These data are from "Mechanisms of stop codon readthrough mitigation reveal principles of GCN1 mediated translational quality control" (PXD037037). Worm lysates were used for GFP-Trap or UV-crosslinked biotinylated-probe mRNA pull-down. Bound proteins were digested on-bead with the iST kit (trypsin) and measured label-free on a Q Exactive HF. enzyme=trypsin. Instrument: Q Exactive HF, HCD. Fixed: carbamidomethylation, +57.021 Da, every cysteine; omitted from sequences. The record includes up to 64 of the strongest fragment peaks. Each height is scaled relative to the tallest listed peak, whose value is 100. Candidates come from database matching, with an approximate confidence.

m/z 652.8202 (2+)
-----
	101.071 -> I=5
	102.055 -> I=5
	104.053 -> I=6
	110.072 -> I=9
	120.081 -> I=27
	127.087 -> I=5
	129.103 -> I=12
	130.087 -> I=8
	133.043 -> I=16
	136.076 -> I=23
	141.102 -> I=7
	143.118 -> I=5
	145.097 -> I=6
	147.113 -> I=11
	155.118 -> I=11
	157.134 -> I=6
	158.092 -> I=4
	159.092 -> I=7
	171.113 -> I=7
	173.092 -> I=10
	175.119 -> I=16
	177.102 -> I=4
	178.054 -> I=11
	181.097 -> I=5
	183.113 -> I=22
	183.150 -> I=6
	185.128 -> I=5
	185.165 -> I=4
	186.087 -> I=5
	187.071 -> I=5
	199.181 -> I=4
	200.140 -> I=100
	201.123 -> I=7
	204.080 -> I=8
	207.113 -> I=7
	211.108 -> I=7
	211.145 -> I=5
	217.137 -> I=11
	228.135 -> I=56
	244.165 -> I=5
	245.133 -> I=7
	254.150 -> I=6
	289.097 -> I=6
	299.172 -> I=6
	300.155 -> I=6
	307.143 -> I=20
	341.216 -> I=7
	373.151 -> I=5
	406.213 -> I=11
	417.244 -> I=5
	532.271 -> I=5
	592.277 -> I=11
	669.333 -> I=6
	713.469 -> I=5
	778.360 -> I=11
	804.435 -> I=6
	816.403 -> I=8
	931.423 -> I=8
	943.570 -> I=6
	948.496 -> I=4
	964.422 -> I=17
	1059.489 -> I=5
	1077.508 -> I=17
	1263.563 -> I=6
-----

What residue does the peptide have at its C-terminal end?
Lysine (K).

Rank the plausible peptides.
#1 NILGEWGEVCK (0.99)

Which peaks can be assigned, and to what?
ion	m/z
immonium E	102.055
y1-H2O	129.103
y1-NH3	130.087
immonium C(cam)	133.043
int LG-CO	143.118
y1	147.113
immonium W	159.092
int LG	171.113
int GE	187.071
a2	200.140
b2-NH3	211.108
b2	228.135
int LGE	300.155
y2	307.143
b3	341.216
int GEW	373.151
y3	406.213
y5	592.277
y6	778.360
y8	964.422
y9-H2O	1059.489
y9	1077.508

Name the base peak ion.
The m/z 200.140 peak is a2, meaning the first 2 residues (NI), charge 1+, minus CO.

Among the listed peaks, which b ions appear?
b2 and b3.